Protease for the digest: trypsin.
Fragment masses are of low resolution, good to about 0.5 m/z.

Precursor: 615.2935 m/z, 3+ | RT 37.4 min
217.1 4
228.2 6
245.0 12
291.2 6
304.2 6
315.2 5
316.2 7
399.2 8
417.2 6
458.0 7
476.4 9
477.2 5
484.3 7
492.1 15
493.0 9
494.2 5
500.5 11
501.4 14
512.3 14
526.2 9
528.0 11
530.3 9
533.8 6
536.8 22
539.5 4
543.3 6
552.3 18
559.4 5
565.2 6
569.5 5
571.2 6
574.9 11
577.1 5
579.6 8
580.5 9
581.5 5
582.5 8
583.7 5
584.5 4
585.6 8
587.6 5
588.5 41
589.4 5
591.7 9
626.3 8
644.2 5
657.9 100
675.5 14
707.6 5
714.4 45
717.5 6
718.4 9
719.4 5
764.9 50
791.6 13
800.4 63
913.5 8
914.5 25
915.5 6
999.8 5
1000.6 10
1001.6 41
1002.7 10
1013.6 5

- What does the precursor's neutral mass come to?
  M = (m/z − 1.00728) × 3 = 1842.859 Da.

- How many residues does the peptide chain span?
  It contains 17 residues.

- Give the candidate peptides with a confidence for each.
  #1 DEATLNPPDTDIRDSGK (0.99)

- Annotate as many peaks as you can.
  217.1 = a2, 245.0 = b2, 291.2 = y3, 316.2 = b3, 399.2 = b4-H2O, 417.2 = b4, 512.3 = b5-H2O, 528.0 = b10 2+, 530.3 = b5, 552.3 = y10 2+, 585.6 = b11 2+, 626.3 = b6-H2O, 644.2 = b6, 657.9 = y12 2+, 675.5 = y6, 714.4 = y13 2+, 764.9 = y14 2+, 791.6 = y15-H2O 2+, 800.4 = y15 2+

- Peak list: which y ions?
  y3, y6, y10, y12, y13, y14 and y15.

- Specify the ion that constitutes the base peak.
  It is y12 2+ at m/z 657.9: the last 12 residues (NPPDTDIRDSGK), charge 2+.